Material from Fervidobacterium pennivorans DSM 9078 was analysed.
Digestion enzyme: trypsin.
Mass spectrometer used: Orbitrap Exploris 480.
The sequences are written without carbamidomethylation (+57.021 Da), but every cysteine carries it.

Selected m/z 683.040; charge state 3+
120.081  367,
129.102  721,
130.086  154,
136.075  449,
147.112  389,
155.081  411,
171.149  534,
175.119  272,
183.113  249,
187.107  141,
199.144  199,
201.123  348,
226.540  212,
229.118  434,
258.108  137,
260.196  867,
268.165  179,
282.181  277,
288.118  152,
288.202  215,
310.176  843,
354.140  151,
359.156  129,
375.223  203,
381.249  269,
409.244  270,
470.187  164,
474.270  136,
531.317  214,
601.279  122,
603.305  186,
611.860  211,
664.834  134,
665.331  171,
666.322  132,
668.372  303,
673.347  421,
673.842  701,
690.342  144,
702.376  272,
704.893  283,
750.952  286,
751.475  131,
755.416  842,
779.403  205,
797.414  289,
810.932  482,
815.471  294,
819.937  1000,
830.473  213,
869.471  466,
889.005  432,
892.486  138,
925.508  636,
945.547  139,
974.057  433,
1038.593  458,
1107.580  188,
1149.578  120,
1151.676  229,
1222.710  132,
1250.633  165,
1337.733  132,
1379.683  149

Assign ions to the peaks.
147.112 -> y_1 +K, 260.196 -> y_2 +L, 375.223 -> y_3 +D, 531.317 -> y_5 +GV, 668.372 -> y_6 +H, 797.414 -> y_7 +E, 925.508 -> y_8 +K, 1038.593 -> y_9 +I, 1151.676 -> y_10 +L, 1222.710 -> y_11 +A, 611.860 -> y_11²⁺, 1337.733 -> y_12 +D, 704.893 -> y_13²⁺ +A, 755.416 -> y_14²⁺ +T, 819.937 -> y_15²⁺ +E, 869.471 -> y_16²⁺ +V, 310.176 -> b_3 +(pyro)-QVV, 409.244 -> b_4 +V, 129.102 -> y_1-H2O, 130.086 -> y_1-NH3, 779.403 -> y_7-H2O, 810.932 -> y_15-H2O²⁺, 183.113 -> a_2, 282.181 -> a_3, 381.249 -> a_4, 171.149 -> internal-VV-CO, 199.144 -> internal-VV, 201.123 -> internal-VE-CO, 229.118 -> internal-VE, 258.108 -> internal-ADA, 288.118 -> internal-TAD, 359.156 -> internal-TADA

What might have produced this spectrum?
(pyro)-QVVVETADALIKEHGVDLK
Reliability: firm